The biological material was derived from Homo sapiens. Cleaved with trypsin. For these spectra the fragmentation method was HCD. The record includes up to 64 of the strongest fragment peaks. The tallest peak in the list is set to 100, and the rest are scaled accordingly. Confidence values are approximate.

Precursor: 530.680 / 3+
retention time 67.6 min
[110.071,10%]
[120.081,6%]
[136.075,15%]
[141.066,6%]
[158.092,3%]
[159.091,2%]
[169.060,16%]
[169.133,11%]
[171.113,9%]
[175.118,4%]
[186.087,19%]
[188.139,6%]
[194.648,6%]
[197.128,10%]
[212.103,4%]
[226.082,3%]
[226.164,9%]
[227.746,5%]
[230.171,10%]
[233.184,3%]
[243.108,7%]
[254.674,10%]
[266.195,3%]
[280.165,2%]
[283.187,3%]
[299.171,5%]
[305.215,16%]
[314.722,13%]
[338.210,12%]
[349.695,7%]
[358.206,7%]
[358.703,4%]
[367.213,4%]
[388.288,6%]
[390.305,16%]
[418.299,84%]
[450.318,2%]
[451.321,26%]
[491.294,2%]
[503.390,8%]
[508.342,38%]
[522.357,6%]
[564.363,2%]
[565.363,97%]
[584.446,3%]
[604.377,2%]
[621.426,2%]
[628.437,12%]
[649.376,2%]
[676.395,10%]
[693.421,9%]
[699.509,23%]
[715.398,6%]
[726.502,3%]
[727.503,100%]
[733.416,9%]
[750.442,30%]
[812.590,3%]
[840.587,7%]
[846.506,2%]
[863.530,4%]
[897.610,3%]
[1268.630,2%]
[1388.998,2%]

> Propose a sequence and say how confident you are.
(tmtpro)-IIPVIGQGGK(tmtpro) (0.99)

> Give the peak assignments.
GQ-CO internal	158.092
PV-CO internal	169.133
IG internal	171.113
GQ internal	186.087
PV internal	197.128
y1++	226.164
GQG internal	243.108
y2++	254.674
y3++	283.187
IGQ internal	299.171
intact tag	305.215
y5-NH3++	367.213
a1	390.305
b1	418.299
y1	451.321
a2	503.390
y2	508.342
y3	565.363
b3	628.437
y4-NH3	676.395
y4	693.421
a4	699.509
b4	727.503
y5-NH3	733.416
y5	750.442
a5	812.590
b5	840.587
y6-NH3	846.506
y6	863.530
b6	897.610

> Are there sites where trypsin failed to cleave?
None present.

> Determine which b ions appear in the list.
b1, b3, b4, b5 and b6.